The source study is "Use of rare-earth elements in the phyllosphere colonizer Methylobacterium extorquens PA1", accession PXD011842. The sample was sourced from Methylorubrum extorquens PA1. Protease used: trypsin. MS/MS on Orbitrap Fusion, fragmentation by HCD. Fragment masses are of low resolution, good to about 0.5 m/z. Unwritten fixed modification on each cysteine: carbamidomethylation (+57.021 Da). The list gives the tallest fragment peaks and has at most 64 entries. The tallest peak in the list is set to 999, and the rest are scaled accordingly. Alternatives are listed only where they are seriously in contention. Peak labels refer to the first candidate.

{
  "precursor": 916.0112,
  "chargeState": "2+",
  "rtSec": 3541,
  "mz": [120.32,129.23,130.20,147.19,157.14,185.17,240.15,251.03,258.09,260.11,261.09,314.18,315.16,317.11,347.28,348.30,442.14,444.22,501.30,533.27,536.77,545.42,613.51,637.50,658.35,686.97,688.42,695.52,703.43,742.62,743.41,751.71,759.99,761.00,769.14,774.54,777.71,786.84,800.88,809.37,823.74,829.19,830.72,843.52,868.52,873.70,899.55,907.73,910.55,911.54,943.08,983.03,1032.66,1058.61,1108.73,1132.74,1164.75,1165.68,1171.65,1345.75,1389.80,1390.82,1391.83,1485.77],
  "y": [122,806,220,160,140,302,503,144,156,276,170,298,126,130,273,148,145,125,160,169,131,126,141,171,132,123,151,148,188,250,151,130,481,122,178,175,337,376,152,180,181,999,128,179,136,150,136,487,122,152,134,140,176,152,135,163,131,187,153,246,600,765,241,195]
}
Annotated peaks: 147.19 = y_1; 260.11 = y_2; 347.28 = y_3; 533.27 = y_5; 703.43 = y_7; 774.54 = y_8; 1164.75 = y_11; 1389.80 = y_13; 695.52 = y_13²⁺; 185.17 = b_2; 314.18 = b_3; 910.55 = b_8; 786.84 = b_15²⁺; 129.23 = y_1-H2O; 444.22 = y_4-H2O; 157.14 = a_2
Hits:
- LAEKPKGWFAGLADSIK (0.99)
Mods: none
Calculated monoisotopic mass: 1830.0040 Da
Share of listed intensity explained: 30%
Protein match: Adenosylhomocysteinase (ahcY, A9VYP7)
Position in protein: 173-189
Neutral mass: 1830.008 Da
Residues the ladder does not order: L1-A2, P5-K6, G7-W8, G11-L12, A13-D14